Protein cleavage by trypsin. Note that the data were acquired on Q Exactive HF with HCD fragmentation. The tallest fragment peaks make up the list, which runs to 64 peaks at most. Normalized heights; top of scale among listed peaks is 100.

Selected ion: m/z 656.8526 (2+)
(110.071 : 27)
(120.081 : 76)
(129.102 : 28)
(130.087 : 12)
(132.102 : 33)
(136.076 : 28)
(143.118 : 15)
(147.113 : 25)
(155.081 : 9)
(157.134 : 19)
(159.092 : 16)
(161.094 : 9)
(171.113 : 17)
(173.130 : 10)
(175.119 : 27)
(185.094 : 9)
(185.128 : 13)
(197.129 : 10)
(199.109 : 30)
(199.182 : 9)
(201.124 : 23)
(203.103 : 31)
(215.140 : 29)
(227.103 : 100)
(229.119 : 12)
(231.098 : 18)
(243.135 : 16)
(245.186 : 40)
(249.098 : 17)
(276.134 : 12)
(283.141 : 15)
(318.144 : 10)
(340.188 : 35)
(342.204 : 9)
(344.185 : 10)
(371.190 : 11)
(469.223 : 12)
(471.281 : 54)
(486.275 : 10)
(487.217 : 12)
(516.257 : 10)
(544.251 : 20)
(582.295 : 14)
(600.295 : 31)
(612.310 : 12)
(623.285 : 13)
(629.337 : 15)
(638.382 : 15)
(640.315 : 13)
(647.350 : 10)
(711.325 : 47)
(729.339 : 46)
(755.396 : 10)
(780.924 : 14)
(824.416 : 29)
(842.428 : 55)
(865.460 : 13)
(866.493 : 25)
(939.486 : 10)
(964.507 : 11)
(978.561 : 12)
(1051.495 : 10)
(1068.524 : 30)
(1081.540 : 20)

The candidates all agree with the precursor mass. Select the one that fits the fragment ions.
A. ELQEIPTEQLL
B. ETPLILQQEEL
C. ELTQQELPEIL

C fits best. Count the b and y ions that match: 5 for A, 2 for B and 10 for C.

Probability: 99%
Identified fragments: 132.10 [y1], 215.14 [a2], 243.14 [b2], 245.19 [y2], 340.19 [ELP internal], 344.19 [b3], 371.19 [QEL internal], 471.28 [y4], 487.22 [TQQE internal], 582.30 [b5-H2O], 600.30 [b5], 711.33 [b6-H2O], 729.34 [b6], 824.42 [b7-H2O], 842.43 [b7], 939.49 [b8], 1051.50 [b9-NH3], 1068.52 [b9]